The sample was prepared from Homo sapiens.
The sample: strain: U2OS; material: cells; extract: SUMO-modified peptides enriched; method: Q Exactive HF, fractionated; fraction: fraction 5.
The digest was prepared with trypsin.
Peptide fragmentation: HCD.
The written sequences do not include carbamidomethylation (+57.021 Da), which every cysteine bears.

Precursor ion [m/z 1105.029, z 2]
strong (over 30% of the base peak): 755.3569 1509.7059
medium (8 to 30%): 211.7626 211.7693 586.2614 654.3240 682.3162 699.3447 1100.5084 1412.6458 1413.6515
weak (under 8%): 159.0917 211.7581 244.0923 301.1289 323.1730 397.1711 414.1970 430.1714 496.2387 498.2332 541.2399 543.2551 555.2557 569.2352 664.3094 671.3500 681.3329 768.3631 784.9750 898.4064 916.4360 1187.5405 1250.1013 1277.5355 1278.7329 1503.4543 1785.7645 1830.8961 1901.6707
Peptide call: GVWNELPPQSGQFSGQYGTR with an M+1 precursor
Reliability: probable
Modifications: none
Calculated monoisotopic mass: 2207.0396 Da
Neutral mass: 2208.043 Da (M+1 peak)
Order not fixed by the main ion series: G1-E5, P8-Q9, G11-F13, G15-R20
Labelled peaks: W immonium 159.0917, int(NE) 244.0923, int(WN) 301.1289, int(PPQ) 323.1730, int(WNE) 430.1714, int(PQSGQ) 498.2332, int(WNEL) 543.2551, b5-NH3 569.2352, b5 586.2614, y6-NH3 664.3094, a6 671.3500, y6 681.3329, b6-NH3 682.3162, b6 699.3447, y14^2+ 755.3569, y7 768.3631, y8-NH3 898.4064, y10 1100.5084, y11 1187.5405, y13 1412.6458, y13 isotope 1413.6515, y14 1509.7059